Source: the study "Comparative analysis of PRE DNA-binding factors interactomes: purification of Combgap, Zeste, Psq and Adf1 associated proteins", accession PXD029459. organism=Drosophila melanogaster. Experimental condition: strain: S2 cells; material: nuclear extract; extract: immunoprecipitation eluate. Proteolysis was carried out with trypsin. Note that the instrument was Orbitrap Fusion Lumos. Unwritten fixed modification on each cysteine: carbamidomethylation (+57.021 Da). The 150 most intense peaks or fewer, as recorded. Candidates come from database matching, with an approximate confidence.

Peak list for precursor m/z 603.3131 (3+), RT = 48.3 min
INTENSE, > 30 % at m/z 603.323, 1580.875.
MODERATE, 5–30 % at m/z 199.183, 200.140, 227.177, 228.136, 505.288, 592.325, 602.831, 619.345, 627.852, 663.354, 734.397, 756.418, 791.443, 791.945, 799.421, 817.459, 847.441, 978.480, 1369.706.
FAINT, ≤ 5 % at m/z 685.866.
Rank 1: [-17.0265]-QVDLDAGEHLKPEFVK
Confidence in the match: 90%
Formula: C82H126N20O26
Theoretical neutral mass: 1806.9152 Da
Precursor mass error: +1.2 ppm
Backbone bonds with an ion: 5 of 15
Order not fixed by the main ion series: Q1-V2, D3-L4, G7-K11, P12-K16
Fragment ions: 619.345 -> y(5) | 592.325 -> y(10)++ | 627.852 -> y(11)++ | 1369.706 -> y(12) | 799.421 -> y(14)++